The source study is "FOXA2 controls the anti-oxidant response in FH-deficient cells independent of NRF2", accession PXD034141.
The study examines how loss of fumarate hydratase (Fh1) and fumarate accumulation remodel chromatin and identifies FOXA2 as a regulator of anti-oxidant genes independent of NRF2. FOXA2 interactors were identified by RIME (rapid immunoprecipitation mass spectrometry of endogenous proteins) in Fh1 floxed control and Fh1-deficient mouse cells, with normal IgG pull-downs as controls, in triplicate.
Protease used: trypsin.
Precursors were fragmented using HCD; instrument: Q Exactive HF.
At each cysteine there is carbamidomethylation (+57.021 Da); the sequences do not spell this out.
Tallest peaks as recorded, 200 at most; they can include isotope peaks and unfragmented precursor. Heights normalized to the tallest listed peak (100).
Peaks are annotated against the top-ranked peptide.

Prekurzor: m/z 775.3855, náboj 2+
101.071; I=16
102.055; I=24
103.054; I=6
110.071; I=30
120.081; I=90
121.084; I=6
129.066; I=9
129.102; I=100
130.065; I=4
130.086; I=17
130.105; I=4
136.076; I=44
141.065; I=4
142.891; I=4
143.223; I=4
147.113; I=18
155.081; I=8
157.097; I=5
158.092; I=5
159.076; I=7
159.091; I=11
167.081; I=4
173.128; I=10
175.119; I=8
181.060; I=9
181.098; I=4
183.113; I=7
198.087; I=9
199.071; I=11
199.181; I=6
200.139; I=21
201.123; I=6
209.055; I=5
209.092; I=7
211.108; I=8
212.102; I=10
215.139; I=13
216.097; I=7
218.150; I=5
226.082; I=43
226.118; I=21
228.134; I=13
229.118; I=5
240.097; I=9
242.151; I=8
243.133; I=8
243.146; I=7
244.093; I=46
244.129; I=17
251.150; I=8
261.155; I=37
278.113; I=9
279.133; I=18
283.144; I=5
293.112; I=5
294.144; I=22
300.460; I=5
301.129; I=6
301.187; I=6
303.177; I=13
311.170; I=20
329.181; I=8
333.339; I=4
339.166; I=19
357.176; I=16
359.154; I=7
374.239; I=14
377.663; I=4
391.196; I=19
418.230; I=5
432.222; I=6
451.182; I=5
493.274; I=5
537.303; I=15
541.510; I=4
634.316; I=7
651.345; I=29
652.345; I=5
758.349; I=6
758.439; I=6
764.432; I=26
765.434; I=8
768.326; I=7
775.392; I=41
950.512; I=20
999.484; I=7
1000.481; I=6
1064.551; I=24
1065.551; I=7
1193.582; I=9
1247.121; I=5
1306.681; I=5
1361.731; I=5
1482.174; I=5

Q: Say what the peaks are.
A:
147.113	y1
261.155	y2
374.239	y3
537.303	y4
651.345	y5
764.432	y6
950.512	y7
1064.551	y8
1193.582	y9
1306.681	y10
244.093	b2
357.176	b3
129.102	y1-H2O
130.086	y1-NH3
243.146	y2-H2O
244.129	y2-NH3
634.316	y5-NH3
226.082	b2-H2O
339.166	b3-H2O
768.326	b6-H2O
102.055	a1
216.097	a2
329.181	a3
391.196	int(LNY)
136.076	immonium Y
159.091	immonium W
130.105	y1-H2O 13C
652.345	y5 13C
765.434	y6 13C
1065.551	y8 13C

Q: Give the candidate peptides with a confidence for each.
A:
#1 ENLENWLNYLNK	very high

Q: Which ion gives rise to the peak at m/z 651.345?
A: The peak at m/z 651.345 comes from y5, that is, the last 5 residues (NYLNK), charge 1+.